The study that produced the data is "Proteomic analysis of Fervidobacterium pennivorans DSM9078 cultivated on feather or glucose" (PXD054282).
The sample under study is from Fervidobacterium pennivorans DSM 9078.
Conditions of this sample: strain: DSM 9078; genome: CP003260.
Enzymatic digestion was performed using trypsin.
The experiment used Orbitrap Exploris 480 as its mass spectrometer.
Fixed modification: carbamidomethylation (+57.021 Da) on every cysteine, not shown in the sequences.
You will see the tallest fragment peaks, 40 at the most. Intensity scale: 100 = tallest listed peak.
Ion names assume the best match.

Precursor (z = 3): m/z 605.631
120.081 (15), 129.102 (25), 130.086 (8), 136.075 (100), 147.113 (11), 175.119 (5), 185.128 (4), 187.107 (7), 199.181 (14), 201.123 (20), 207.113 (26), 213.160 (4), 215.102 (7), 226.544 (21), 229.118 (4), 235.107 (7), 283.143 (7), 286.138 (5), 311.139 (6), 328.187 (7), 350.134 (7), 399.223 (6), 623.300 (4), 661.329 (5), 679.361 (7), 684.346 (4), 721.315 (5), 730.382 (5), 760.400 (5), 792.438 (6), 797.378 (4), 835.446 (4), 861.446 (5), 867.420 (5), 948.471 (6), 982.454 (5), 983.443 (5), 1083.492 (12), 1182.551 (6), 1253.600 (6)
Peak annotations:
m/z 136.08: immonium Y
m/z 207.11: a2
m/z 129.10: y1-H2O
m/z 201.12: internal VT
m/z 120.08: immonium F
m/z 1083.49: y8
m/z 147.11: y1
m/z 130.09: y1-NH3
m/z 235.11: b2
m/z 350.13: b3
m/z 215.10: internal DV
m/z 328.19: internal DVL
m/z 187.11: internal DV-CO
m/z 283.14: internal YF-CO
m/z 1253.60: y10
m/z 1182.55: y9
m/z 399.22: internal ADVL
m/z 311.14: internal YF
m/z 948.47: b9
m/z 286.14: internal ADV
m/z 867.42: y6
m/z 982.45: y7
m/z 185.13: internal LA
m/z 213.16: internal VL
Top hit: YADVLAVTDHCYFLK (firm)
Chemical formula: C84H123N19O24S | Intensity explained: 75% | Backbone bonds with an ion: 8 of 14 | Protein: Polymerase/histidinol phosphatase N-terminal domain-containing protein (Ferpe_0423, H9UAM0) | Location: 62-76 | Species: Fervidobacterium pennivorans | Neutral mass: 1813.871 Da